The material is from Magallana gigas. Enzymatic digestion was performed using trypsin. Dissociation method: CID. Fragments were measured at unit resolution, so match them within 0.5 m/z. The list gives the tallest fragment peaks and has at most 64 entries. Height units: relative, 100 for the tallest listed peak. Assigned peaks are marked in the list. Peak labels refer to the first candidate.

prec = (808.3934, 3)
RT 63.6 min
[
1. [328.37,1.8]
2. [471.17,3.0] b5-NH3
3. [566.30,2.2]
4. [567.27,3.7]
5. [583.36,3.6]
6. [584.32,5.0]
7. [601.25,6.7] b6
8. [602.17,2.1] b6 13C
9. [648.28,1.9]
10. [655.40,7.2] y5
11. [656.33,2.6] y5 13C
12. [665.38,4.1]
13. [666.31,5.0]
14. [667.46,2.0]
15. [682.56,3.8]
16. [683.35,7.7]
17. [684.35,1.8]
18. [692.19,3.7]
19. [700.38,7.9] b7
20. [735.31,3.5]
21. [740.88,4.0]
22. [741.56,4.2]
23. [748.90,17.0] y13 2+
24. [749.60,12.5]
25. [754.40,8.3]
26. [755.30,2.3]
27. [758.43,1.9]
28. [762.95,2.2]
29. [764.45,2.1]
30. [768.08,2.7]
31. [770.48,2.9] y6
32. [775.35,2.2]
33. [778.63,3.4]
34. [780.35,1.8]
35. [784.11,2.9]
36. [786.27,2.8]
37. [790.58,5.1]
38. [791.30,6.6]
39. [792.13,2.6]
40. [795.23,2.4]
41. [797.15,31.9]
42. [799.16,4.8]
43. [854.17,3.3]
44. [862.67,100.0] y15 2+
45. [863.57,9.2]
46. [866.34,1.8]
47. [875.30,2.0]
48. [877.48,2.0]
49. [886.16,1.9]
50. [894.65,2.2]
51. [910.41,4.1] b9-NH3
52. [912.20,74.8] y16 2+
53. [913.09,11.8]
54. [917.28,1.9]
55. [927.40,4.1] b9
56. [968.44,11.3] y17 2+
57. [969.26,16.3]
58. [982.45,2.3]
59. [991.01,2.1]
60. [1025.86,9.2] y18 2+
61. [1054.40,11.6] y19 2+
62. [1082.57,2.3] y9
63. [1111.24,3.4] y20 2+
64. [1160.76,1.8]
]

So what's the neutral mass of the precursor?
It is 2422.158 Da, since (m/z − 1.00728) × 3 gives that value.

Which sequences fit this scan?
DSNGNLVNINNADIQADPFVHR (99%)

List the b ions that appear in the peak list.
b6, b7 and b9.

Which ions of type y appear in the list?
y5, y6, y9, y13, y15, y16, y17, y18, y19 and y20.

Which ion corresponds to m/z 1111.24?
Assignment for m/z 1111.24: y20 2+, i.e. the last 20 residues (NGNLVNINNADIQADPFVHR), charge 2+.

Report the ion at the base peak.
The peak at m/z 862.67 belongs to y15 2+, i.e. the last 15 residues (NINNADIQADPFVHR), charge 2+.